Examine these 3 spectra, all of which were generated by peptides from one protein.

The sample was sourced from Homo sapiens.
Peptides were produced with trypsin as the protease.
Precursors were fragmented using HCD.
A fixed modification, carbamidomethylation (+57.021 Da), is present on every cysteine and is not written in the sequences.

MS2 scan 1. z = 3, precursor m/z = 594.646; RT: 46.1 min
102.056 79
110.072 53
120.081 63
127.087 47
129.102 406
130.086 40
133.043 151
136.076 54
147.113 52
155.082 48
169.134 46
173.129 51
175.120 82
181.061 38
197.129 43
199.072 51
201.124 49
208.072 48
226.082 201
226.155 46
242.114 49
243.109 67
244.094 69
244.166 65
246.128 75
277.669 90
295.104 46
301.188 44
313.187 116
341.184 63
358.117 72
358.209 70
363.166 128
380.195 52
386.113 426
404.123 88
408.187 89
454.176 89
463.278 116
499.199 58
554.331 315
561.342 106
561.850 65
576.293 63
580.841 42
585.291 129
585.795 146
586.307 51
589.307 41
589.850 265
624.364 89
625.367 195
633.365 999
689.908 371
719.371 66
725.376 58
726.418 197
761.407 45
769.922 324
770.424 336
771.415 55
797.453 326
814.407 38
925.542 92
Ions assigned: 147.113: y1 +K, 244.166: y2 +P, 301.188: y3 +G, 358.209: y4 +G, 554.331: y6 +PV, 277.669: y6^2, 625.367: y7 +A, 313.187: y7^2, 726.418: y8 +T, 797.453: y9 +A, 925.542: y10 +K, 463.278: y10^2, 561.342: y12^2 +PV, 589.850: y13^2 +G, 633.365: y14^2 +S, 689.908: y15^2 +I, 769.922: y16^2 +C, 244.094: b2 +EN, 404.123: b3 +C, 129.102: y1-18, 130.086: y1-17, 226.155: y2-18, 341.184: y4-17, 580.841: y13-18^2, 624.364: y14-18^2, 761.407: y16-17^2, 226.082: b2-18, 386.113: b3-18, 499.199: b4-18, 102.056: a1, 127.087: internal GP-28, 155.082: internal GP, 169.134: internal PV-28, 173.129: internal IS-28, 197.129: internal PV, 201.124: internal IS, 242.114: internal SGP, 133.043: imm C(cam), 770.424: y16^2 M+1
Call: ENCISGPVKATAPVGGPK
How sure: near certain, 99%
Not ruled out: n/a

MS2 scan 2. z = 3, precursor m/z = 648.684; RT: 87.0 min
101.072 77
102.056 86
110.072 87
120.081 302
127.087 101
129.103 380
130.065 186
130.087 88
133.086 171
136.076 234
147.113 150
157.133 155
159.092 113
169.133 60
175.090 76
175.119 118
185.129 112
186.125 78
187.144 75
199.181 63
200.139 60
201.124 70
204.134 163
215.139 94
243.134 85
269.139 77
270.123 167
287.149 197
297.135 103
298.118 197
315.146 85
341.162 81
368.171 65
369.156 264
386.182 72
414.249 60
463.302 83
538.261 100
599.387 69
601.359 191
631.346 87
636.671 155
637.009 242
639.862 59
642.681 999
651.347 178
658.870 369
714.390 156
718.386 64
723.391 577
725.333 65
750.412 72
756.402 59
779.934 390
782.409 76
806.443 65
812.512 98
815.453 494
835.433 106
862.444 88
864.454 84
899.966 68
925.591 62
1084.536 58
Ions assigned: 147.113: y1 +K, 204.134: y2 +G, 599.387: y6, 812.512: y8 +GR, 925.591: y9 +I, 463.302: y9^2, 601.359: y11^2 +FE, 658.870: y12^2 +D, 723.391: y13^2 +E, 779.934: y14^2 +L, 815.453: y15^2 +A, 315.146: b2 +QW, 386.182: b3 +A, 129.103: y1-18, 130.087: y1-17, 186.125: y2-18, 714.390: y13-18^2, 806.443: y15-18^2, 297.135: b2-18, 298.118: b2-17, 368.171: b3-18, 369.156: b3-17, 725.333: b6-18, 862.444: b15-17^2, 101.072: a1, 287.149: a2, 642.681: precursor-18^3, 157.133: internal AL-28, 185.129: internal AL, 215.139: internal LE-28, 243.134: internal LE, 102.056: imm E, 120.081: imm F, 159.092: imm W
Call: QWALEDFEIGRPLGKGK
How sure: near certain, 99%
Not ruled out: n/a

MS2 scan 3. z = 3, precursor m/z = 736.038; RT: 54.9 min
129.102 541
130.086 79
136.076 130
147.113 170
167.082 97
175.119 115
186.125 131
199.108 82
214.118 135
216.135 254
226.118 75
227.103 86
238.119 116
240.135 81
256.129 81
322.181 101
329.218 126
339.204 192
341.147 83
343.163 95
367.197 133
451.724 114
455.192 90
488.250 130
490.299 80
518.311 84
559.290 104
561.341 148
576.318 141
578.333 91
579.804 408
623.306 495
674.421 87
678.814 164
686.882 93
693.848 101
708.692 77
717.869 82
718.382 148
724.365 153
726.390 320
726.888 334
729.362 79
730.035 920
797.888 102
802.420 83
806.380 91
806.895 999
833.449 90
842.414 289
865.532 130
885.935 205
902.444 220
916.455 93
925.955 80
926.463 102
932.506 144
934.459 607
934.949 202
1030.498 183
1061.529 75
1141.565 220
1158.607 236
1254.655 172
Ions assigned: 147.113: y1 +K, 490.299: y4 +SKQ, 561.341: y5 +A, 674.421: y6 +L, 932.506: y8 +EE, 1158.607: y10 +PE, 579.804: y10^2, 693.848: y12^2 +NN, 806.895: y14^2 +PE, 842.414: y15^2 +A, 885.935: y16^2 +S, 623.306: y17^3 +P, 226.118: b2 +QP, 339.204: b3 +L, 934.459: b9, 1030.498: b19^2, 129.102: y1-18, 130.086: y1-17, 1141.565: y10-17, 797.888: y14-18^2, 925.955: y17-17^2, 322.181: b3-17, 576.318: b6-18, 802.420: b8-18, 916.455: b9-18, 730.035: precursor-18^3, 199.108: internal PE-28, 216.135: internal SK, 227.103: internal PE, 238.119: internal PSA-18, 256.129: internal PSA, 341.147: internal PEN, 455.192: internal PENN, 926.463: y17-17^2 M+1
Call: QPLPSAPENNPEEELASKQK
How sure: near certain, 99%
Not ruled out: n/a

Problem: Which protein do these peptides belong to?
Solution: Aurora kinase A (AURKA, O14965).

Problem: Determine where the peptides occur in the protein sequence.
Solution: ENCISGPVKATAPVGGPK (6-23), QPLPSAPENNPEEELASKQK (100-119), QWALEDFEIGRPLGKGK (127-143).

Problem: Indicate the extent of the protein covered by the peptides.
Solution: 14%, that is 55 of 403 residues.